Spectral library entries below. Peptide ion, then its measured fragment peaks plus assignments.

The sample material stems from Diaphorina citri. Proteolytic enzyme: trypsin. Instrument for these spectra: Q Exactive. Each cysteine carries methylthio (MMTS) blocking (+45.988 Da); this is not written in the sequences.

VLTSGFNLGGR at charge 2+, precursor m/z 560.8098
84.045 11
84.081 15
86.097 100 imm. L/I
109.022 7
110.071 12
112.087 9 imm. R-NH3
120.081 13 imm. F
127.876 7
129.102 13
136.757 9
175.119 12 y1
185.165 92 a2
213.159 42 b2
228.098 8
289.161 16 y3
516.291 11 y5
720.375 21 y7
807.411 27 y8
808.410 30
908.456 40 y9
909.463 43 y9 M+1
961.035 10
Confidence in the match: 99%

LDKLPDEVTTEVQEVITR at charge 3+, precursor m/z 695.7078
147.112 15
156.077 10
169.134 7
173.128 14
175.119 26 y1
176.162 8
183.113 14
185.092 11 int(PD-CO)
196.145 9
197.128 28
200.139 11 int(VQ-CO)
200.951 9
201.123 23 a2
211.108 11 b2-H2O
211.143 10 int(LP)
213.089 18 int(PD)
226.119 12
228.134 22 int(VQ)
229.119 28 b2
230.115 13 int(QE-CO)
231.096 16 int(TE)
241.083 12
243.132 13
245.077 13 int(DE)
258.106 12 int(QE)
259.094 11
270.146 20
276.166 25 y2
342.129 12 int(PDE)
344.445 11
360.189 18
364.207 12 y6-H2O²⁺
388.219 12
389.251 34 y3
390.201 15
424.000 19
424.050 15
441.196 23 int(PDEV)
441.750 13
452.282 17 b4-H2O
470.295 46 b4
488.320 44 y4
497.260 16 b9-H2O²⁺
524.228 13
577.824 14
610.302 13
617.360 80 y5
626.371 14
678.318 15
745.420 100 y6
750.294 28
761.381 13
778.410 22
811.417 20 b7
812.438 15
844.485 84 y7
863.374 41
910.495 27 b8
973.527 36 y8
1074.575 36 y9
1332.502 16
1341.809 15
1593.971 16
2079.864 15
Confidence in the match: 99%

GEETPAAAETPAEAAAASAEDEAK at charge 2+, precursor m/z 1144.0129
159.076 7 a2
169.097 16 int(PA)
186.123 4
187.071 18 b2
201.087 4 int(AE)
204.087 4
213.086 5 int(ET-H2O)
218.150 4 y2
231.097 7 int(ET)
240.133 22 int(PAA)
270.145 5 int(TPA)
298.138 6 int(PAE)
311.171 13 int(PAAA)
316.113 12 b3
347.193 4 y3
351.167 4
355.159 4
369.176 6 int(PAEA)
373.170 4 int(AAET)
399.148 5 b4-H2O
412.222 6
417.162 12 b4
426.197 4
440.212 23 int(PAAAE)
462.217 10 y4
523.246 12
541.262 22 int(PAAAET)
585.247 7 b6
591.261 10 y5
638.276 13 b7-H2O
639.269 4
656.284 21 b7
662.299 8 y6
709.310 5 b8-H2O
727.323 19 b8
745.303 4
749.332 26 y7
820.354 26 y8
821.373 8
856.365 13 b9
891.409 18 y9
926.926 6 y20-H2O²⁺
935.938 34 y20²⁺
939.409 8 b10-H2O
957.410 22 b10
962.447 19 y10
986.962 8
1033.483 19 y11
1135.013 5 parent-H2O²⁺
1135.523 7 parent-NH3²⁺
1162.525 6 y12
1233.546 5 y13
1330.300 5
1330.613 100 y14
1431.659 34 y15
1543.691 6 y16-NH3
1550.220 5
1560.704 26 y16
1631.739 43 y17
1632.720 31
1673.809 6
1702.786 18 y18
1774.822 8
1870.846 22 y20
Confidence in the match: 99%

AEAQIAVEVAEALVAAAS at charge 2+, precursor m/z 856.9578
120.345 14
130.290 17
136.076 28
139.493 19
143.081 43 int(AA)
159.077 18 y2-H2O
171.113 21 int(AV)
177.086 33 y2
183.029 22
201.087 99 b2
214.119 30 int(AAA)
230.115 29 y3-H2O
242.149 29 int(QI)
245.801 27
272.124 39 b3
400.182 70 b4
449.033 27
513.267 53 b5
544.143 30
556.301 35
556.786 37
584.300 36 b6
591.804 100
642.178 33
670.330 46
683.369 50 b7
697.886 37
911.488 37 b9
1111.556 40 b11
1182.599 79 b12
Confidence in the match: 99%

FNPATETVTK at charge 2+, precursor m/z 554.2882
84.045 9 imm. E-H2O
84.081 29 imm. K-NH3
98.770 8
110.071 12
120.081 100 imm. F
129.102 26 y1-H2O
141.102 10 int(PA-CO)
147.113 11 y1
159.112 10
161.904 10
169.097 12 int(PA)
176.747 9
210.435 8
217.097 29
245.091 21 b2-NH3
248.160 11 y2
251.863 9
262.119 24 b2
368.133 9
423.731 13 y8²⁺
456.178 11
486.696 11
678.367 18 y6
749.405 16 y7
846.456 28 y8
Confidence in the match: 99%